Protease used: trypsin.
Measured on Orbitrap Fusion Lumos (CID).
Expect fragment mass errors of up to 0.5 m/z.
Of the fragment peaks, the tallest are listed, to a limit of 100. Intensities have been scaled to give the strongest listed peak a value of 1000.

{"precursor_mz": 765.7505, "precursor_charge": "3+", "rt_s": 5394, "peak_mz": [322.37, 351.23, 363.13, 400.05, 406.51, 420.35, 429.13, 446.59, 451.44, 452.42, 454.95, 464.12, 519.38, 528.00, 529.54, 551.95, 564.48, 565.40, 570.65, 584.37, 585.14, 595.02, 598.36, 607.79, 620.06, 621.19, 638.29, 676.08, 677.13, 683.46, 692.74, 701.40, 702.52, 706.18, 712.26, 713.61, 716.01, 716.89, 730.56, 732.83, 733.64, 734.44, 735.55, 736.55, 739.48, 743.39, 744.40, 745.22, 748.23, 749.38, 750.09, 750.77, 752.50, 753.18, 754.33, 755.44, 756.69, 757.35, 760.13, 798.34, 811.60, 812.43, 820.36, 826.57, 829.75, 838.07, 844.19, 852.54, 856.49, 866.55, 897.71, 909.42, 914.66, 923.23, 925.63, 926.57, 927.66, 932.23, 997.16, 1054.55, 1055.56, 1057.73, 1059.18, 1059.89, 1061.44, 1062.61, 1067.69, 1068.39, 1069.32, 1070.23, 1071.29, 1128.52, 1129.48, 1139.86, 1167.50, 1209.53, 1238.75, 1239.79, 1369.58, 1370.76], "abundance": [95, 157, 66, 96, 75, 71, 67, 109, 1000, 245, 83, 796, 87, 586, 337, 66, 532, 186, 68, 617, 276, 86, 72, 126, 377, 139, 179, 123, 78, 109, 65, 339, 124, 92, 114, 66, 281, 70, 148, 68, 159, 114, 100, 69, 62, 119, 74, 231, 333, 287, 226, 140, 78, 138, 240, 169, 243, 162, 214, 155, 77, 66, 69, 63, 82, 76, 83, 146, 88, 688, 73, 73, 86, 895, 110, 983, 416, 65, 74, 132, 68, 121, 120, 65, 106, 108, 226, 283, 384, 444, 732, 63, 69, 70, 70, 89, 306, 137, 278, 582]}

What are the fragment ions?
* 451.44 = y1
* 564.48 = y2
* 701.40 = y3
* 1057.73 = y6
* 529.54 = y6^2
* 638.29 = b2
* 1054.55 = b5
* 528.00 = b5^2
* 1167.50 = b6
* 584.37 = b6^2
* 1238.75 = b7
* 620.06 = b7^2
* 866.55 = b11^2
* 923.23 = b12^2
* 683.46 = y3-H2O
* 811.60 = y4-H2O
* 464.12 = y5^2 or b4^2
* 798.34 = b3 or b10^2
* 829.75 = y11^2 or y4
* 926.57 = y5 or b4
* 1369.58 = b8 or y9
* 760.13 = prec-H2O^3
* 565.40 = y2 M+1
* 702.52 = y3 M+1
* 1055.56 = b5 M+1
* 1239.79 = b7 M+1

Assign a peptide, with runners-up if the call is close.
- [TMTpro]-FWC[Carbamidomethyl]QQLAMPQHIK[TMTpro] - near certain, 99%

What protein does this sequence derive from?
E3 ubiquitin-protein ligase Itchy homolog (ITCH, Q96J02), residues 537 to 549.